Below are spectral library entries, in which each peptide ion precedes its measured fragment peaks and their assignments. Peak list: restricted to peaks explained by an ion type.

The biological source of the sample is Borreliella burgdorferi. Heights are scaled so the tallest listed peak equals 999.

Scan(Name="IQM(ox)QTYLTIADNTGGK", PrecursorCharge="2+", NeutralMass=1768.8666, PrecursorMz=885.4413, mz_values=[129.102, 130.086, 136.076, 147.113, 204.134, 225.123, 242.150, 261.156, 276.102, 325.188, 359.139, 362.204, 377.150, 389.186, 459.221, 476.248, 591.275, 644.303, 662.312, 763.347, 775.396, 859.419, 876.443, 971.513, 989.527, 1152.591, 1235.626, 1253.639, 1364.669, 1381.695, 1464.734, 1528.726], intensity_values=[334, 158, 536, 167, 82, 178, 484, 251, 390, 80, 158, 249, 163, 222, 76, 414, 438, 76, 944, 86, 439, 94, 999, 85, 763, 660, 93, 467, 156, 223, 243, 98], ann=["y1-18", "y1-17", "Imm-Y", "y1", "y2", "b2-17", "b2", "y3", "internal-QM(ox)", "b3-64", "internal-M(ox)QT-18", "y4", "internal-M(ox)QT", "b3", "y5-17", "y5", "y6", "y7-18", "y7", "b6-18", "y8", "y9-17", "y9", "y10-18", "y10", "y11", "y12-18", "y12", "y13-17", "y13", "y14-64", "y14"])
Estimated confidence: 99%